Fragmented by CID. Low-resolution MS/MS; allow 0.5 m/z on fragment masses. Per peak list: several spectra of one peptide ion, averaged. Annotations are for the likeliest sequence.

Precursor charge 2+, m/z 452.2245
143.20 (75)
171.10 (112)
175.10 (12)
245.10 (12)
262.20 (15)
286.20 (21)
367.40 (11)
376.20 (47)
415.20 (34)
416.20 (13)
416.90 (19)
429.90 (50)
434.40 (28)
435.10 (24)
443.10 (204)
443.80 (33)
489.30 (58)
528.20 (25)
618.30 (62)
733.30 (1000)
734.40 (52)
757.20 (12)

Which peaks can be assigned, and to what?
y2 at 262.20; y3 at 376.20; y4 at 489.30; y5 at 618.30; y6 at 733.30; b2 at 171.10; b3 at 286.20; b4 at 415.20; b5 at 528.20; a2 at 143.20; prec-H2O++ at 443.10; b4 M+1 at 416.20; y6 M+1 at 734.40

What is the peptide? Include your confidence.
AVDELNDK
Est. probability: 0.99

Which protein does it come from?
Polyadenylate-binding protein, cytoplasmic and nuclear (pab1, P31209), residues 317 to 324.

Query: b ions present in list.
b2, b3, b4 and b5.